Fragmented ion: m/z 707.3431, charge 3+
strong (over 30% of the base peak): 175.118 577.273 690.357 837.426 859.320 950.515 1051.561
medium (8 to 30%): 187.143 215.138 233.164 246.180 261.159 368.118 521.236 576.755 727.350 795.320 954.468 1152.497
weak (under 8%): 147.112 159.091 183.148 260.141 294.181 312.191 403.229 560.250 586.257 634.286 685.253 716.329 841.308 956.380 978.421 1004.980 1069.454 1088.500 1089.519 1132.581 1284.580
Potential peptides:
#1 SSGLM[+15.9949]HDDPITLFIC[+71.0371]LDR [high, 90%]
Mods: oxidation on M5 and propionamide on C15
Chemical formula: C91H146N24O30S2
Error: -0.2 ppm
Bonds covered: 9 of 17
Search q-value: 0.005
Taxon: Mytilus edulis
Order taken from the database: S1-D8, L16-D17
Peaks accounted for: 175.118 -> y1 | 187.143 -> int IT-CO | 215.138 -> int IT | 233.164 -> int LF-CO | 261.159 -> int LF | 294.181 -> int PIT-H2O | 312.191 -> int PIT | 368.118 -> int HDD | 403.229 -> y3 | 560.250 -> y4-NH3 | 576.755 -> b11-H2O^2+ | 577.273 -> y4 | 690.357 -> y5 | 795.320 -> b8-CH4SO | 837.426 -> y6 | 841.308 -> b8-H2O | 859.320 -> b8 | 950.515 -> y7 | 956.380 -> b9 | 1051.561 -> y8 | 1069.454 -> b10 | 1152.497 -> b11-H2O

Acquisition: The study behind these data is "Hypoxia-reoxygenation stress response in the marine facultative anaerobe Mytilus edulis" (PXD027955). In terms of species, the sample is from Mytilus edulis. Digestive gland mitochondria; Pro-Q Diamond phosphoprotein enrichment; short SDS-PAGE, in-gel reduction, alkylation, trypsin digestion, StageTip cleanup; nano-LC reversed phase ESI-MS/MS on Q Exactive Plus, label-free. Sample conditions: material: digestive gland mitochondria; extract: phosphoprotein enrichment; treatment: normoxic control. Proteins were digested with trypsin.